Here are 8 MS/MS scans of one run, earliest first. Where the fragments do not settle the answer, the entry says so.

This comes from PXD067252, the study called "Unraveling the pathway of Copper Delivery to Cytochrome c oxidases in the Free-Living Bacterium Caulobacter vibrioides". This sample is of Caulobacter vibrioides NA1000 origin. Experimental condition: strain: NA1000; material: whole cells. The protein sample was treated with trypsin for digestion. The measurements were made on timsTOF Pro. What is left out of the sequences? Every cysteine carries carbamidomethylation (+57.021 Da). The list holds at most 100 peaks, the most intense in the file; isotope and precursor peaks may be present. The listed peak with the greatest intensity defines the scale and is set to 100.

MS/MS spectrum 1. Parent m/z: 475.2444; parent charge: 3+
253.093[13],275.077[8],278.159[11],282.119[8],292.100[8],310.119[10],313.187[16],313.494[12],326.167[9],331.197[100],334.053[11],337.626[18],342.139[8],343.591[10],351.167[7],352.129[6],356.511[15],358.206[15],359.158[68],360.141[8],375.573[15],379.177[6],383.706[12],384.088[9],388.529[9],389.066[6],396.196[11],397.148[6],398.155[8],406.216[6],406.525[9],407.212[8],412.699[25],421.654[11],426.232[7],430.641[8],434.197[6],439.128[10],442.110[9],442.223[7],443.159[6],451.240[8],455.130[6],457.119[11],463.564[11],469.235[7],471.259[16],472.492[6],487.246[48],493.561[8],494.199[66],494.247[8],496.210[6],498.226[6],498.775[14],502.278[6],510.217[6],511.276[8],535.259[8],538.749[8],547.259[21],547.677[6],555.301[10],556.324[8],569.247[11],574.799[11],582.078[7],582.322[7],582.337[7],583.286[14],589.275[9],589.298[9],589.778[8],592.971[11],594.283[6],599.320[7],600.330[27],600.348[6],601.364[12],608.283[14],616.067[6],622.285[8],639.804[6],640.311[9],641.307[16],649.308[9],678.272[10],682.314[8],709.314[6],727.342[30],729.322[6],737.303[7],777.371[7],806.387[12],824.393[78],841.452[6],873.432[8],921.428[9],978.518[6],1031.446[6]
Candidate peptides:
  KTQEIPSGHDPSK (0.99)
Mass error: +0.7 ppm; Precursor neutral mass: 1422.711 Da
Explained peaks:
- int. SGH, 282.119
- y3-H2O, 313.187
- y3, 331.197
- b3, 358.206
- int. TQE, 359.158
- b7-H2O 2+, 383.706
- int. SGHD, 397.148
- y8 2+, 412.699
- y9 2+, 469.235
- b4, 487.246
- int. PSGHD, 494.199
- b10-NH3 2+, 538.749
- b10 2+, 547.259
- b5-H2O, 582.322
- y5, 583.286
- y11-NH3 2+, 589.275
- y11-NH3 2+ isotope, 589.778
- b5, 600.330
- y6-H2O, 622.285
- y12-NH3 2+, 639.804
- y6, 640.311
- y7-H2O, 709.314
- y7, 727.342
- y8-H2O, 806.387
- y8, 824.393
- b8, 841.452
- b9, 978.518

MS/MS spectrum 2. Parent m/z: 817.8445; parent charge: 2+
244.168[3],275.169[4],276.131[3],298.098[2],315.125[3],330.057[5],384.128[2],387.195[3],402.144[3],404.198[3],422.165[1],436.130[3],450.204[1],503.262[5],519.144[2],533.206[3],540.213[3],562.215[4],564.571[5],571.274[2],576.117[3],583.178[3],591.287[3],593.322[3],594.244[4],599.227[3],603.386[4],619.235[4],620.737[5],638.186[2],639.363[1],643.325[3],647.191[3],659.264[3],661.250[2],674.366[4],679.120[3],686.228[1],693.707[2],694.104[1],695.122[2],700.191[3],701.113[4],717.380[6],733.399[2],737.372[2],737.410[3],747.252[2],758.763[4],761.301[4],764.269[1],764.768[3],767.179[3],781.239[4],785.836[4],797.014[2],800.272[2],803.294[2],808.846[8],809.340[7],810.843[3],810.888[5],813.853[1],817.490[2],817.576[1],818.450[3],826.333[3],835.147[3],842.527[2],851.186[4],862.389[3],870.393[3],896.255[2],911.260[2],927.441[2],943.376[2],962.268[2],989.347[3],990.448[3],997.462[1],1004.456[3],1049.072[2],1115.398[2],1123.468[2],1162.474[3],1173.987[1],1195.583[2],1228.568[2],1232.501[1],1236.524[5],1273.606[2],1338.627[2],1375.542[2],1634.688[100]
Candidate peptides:
  CHTIM[Oxidation]NCAQVCPK (0.90)
Mass error: -5.4 ppm; Precursor neutral mass: 1633.674 Da
Explained peaks:
- y2, 244.168
- b2, 298.098
- y3, 404.198
- y4, 503.262
- b5, 659.264
- p-H2O 2+, 808.846
- y7, 862.389
- b9-NH3, 1115.398
- y9, 1123.468
- y11-CH4SO, 1273.606
- p, 1634.688

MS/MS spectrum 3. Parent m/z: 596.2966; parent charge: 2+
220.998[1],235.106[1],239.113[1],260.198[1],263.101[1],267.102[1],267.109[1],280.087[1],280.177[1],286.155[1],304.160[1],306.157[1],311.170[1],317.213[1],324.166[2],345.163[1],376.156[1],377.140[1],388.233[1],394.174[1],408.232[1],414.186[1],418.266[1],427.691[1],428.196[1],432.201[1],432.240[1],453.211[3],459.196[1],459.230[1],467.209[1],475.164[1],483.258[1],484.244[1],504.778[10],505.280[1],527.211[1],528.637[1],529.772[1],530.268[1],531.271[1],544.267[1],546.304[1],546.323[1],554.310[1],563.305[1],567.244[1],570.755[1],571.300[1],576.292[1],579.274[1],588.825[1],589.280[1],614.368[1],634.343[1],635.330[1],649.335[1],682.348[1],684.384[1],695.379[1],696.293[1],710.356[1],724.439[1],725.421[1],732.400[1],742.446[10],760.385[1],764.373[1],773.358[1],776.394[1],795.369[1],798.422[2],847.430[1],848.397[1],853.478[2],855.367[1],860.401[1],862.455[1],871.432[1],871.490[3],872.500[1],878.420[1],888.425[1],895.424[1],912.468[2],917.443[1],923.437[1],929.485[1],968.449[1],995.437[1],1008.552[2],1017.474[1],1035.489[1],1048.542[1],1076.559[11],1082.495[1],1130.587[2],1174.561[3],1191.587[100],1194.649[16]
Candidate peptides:
  DFNNLRQER (0.60)
  something else (0.40)
Precursor neutral mass: 1190.579 Da
Explained peaks:
- a2, 235.106
- b2, 263.101
- y2-H2O, 286.155
- y2, 304.160
- b3, 377.140
- y6 2+, 408.232
- y8-H2O 2+, 529.772
- y8-NH3 2+, 530.268
- y4-NH3, 571.300
- y5-NH3, 684.384
- b6, 760.385
- y6-NH3, 798.422
- b7, 888.425
- y7-NH3, 912.468
- y7, 929.485
- b8, 1017.474
- y8, 1076.559
- p, 1191.587

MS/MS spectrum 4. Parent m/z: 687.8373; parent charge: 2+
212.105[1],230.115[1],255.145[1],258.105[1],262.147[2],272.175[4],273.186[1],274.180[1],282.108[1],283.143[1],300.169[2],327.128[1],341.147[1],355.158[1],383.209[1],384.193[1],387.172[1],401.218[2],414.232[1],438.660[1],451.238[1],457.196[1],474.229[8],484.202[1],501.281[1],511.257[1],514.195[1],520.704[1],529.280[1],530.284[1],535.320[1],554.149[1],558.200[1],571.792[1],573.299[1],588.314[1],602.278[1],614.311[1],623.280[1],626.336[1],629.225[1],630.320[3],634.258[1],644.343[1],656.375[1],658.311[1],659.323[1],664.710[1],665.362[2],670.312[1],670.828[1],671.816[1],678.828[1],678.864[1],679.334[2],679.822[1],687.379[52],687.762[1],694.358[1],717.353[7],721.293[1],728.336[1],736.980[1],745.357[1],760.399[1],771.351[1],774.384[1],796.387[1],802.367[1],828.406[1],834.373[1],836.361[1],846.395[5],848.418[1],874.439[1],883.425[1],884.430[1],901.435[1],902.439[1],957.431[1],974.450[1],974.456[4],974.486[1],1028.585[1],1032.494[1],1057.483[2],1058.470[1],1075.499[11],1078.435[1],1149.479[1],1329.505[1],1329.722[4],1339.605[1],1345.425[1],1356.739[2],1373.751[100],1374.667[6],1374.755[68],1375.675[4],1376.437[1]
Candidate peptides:
  WLTQESGVPDSR (0.99)
Mass error: +1.8 ppm; Precursor neutral mass: 1373.660 Da
Explained peaks:
- y2, 262.147
- a2, 272.175
- b2, 300.169
- b3-H2O, 383.209
- b3, 401.218
- y4, 474.229
- a4, 501.281
- b4, 529.280
- y5, 573.299
- y6, 630.320
- b5, 658.311
- p-H2O 2+, 678.828
- p-H2O 2+ isotope, 679.334
- y7, 717.353
- b6, 745.357
- b7, 802.367
- y8, 846.395
- b8-H2O, 883.425
- b8, 901.435
- b8 isotope, 902.439
- y9-NH3, 957.431
- y9, 974.456
- y10-H2O, 1057.483
- y10-NH3, 1058.470
- y10, 1075.499
- p, 1374.667
- p isotope, 1375.675

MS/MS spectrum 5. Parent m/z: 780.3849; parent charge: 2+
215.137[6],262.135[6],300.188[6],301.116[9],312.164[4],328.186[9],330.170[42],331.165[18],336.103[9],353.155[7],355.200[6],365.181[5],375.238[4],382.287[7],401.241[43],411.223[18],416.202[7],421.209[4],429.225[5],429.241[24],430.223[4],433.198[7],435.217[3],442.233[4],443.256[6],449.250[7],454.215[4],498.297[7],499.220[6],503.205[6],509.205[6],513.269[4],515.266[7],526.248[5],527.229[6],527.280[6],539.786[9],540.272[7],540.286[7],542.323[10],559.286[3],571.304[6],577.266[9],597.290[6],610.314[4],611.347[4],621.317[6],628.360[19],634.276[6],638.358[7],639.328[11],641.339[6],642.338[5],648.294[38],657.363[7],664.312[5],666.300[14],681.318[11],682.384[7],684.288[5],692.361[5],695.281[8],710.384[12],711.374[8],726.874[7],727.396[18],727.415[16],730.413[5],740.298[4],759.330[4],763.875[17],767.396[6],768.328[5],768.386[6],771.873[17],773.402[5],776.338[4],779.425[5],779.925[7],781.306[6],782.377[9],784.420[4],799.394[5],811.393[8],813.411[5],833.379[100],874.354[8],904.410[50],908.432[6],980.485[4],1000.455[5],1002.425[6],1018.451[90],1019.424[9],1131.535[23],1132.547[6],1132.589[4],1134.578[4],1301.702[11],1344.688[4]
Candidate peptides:
  TLDVLNAGQSQGNDK (0.99)
Mass error: -2.2 ppm; Precursor neutral mass: 1558.755 Da
Explained peaks:
- b2, 215.137
- y2, 262.135
- int. LDV, 328.186
- b3, 330.170
- a4, 401.241
- b4-H2O, 411.223
- b4, 429.241
- y4, 433.198
- b5, 542.323
- b6-H2O, 638.358
- b6-NH3, 639.328
- y6, 648.294
- y13-H2O 2+, 664.312
- b7-NH3, 710.384
- b7, 727.396
- y7-NH3, 759.330
- b8-NH3, 767.396
- p-NH3 2+, 771.873
- y7, 776.338
- b8, 784.420
- y8, 833.379
- y9, 904.410
- y10-H2O, 1000.455
- y10, 1018.451
- y11, 1131.535
- y11 isotope, 1132.547

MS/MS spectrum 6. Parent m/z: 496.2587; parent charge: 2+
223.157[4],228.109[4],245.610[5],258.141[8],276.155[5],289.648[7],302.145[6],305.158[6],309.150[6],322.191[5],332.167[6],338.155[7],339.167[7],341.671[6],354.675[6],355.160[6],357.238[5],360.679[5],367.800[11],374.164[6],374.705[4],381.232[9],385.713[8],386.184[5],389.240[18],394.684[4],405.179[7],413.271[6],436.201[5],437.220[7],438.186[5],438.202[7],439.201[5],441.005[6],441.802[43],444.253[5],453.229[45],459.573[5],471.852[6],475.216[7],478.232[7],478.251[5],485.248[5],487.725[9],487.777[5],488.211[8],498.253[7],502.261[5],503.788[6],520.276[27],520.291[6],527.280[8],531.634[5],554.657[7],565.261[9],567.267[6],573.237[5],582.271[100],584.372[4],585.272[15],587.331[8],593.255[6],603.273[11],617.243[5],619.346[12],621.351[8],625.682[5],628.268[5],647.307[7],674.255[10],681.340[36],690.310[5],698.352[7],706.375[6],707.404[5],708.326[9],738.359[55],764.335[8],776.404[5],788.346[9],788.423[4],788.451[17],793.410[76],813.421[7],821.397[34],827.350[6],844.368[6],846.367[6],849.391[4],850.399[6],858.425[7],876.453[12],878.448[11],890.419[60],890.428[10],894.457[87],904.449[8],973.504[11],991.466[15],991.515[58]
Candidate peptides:
  VALM[Oxidation]DGLEK (0.90)
Mass error: -2.8 ppm; Precursor neutral mass: 990.503 Da
Explained peaks:
- y2-H2O, 258.141
- y2, 276.155
- y3, 389.240
- b6-H2O, 585.272
- b6, 603.273
- y6-H2O, 690.310
- b7-H2O, 698.352
- y6, 708.326
- y7, 821.397
- p, 991.515

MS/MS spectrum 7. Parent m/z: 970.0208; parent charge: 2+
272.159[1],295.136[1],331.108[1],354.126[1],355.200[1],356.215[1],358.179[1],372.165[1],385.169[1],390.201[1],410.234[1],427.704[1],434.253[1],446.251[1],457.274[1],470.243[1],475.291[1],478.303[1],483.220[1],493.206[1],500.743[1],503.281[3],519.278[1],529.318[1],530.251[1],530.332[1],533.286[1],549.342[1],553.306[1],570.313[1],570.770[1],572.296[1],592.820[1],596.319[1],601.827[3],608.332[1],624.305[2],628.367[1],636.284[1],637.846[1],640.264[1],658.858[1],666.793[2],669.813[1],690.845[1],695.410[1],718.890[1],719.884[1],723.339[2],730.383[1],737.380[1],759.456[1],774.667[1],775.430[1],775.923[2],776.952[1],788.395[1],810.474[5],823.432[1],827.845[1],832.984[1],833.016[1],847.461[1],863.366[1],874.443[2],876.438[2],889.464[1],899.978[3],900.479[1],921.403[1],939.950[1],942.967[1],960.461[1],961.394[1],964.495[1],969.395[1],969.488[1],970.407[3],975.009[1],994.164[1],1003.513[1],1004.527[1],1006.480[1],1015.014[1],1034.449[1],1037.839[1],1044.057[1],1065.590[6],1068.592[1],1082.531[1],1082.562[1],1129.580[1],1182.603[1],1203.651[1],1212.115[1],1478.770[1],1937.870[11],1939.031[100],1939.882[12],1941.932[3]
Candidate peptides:
  FELLYAHPSAPPLGLGEK (0.90)
Mass error: +1.0 ppm; Precursor neutral mass: 1938.027 Da
Explained peaks:
- b3, 390.201
- y4, 446.251
- a4, 475.291
- b4, 503.281
- y12-H2O 2+, 592.820
- y12 2+, 601.827
- y7-H2O, 695.410
- b13 2+, 718.890
- b6, 737.380
- y15 2+, 775.430
- y8, 810.474
- b16-H2O 2+, 823.432
- b7, 874.443
- y11, 1065.590
- b10, 1129.580
- p, 1939.031

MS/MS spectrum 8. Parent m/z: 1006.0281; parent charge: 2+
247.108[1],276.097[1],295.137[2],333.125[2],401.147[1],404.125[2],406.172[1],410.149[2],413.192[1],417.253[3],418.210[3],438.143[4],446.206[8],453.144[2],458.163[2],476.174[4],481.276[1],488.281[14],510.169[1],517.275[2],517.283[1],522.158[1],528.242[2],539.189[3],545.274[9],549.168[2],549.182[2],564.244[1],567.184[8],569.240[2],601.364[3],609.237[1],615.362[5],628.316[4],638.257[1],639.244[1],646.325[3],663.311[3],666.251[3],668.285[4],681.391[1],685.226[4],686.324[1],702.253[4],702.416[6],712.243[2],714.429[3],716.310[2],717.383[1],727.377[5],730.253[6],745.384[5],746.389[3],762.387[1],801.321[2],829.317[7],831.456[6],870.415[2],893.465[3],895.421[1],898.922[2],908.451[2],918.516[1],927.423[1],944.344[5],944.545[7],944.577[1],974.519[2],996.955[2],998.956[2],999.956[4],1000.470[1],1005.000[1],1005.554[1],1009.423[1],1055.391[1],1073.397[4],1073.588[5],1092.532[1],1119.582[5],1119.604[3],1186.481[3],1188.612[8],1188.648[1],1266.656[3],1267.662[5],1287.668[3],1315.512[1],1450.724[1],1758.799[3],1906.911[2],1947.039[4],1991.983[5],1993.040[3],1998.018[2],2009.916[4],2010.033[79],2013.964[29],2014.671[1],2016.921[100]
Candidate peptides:
  M[Oxidation]QGLVTVFGGSGFVGGQVVR (0.90)
Mass error: +3.0 ppm; Precursor neutral mass: 2010.042 Da
Explained peaks:
- b2, 276.097
- b3, 333.125
- a4, 418.210
- b4, 446.206
- b5-CH4SO, 481.276
- a5, 517.283
- b5-NH3, 528.242
- b5, 545.274
- y6, 615.362
- b6-H2O, 628.316
- b6, 646.325
- b7-CH4SO, 681.391
- y7, 714.429
- b7-H2O, 727.377
- b7, 745.384
- b7 isotope, 746.389
- y17-NH3 2+, 831.456
- y9, 918.516
- y12, 1119.582
- y13, 1266.656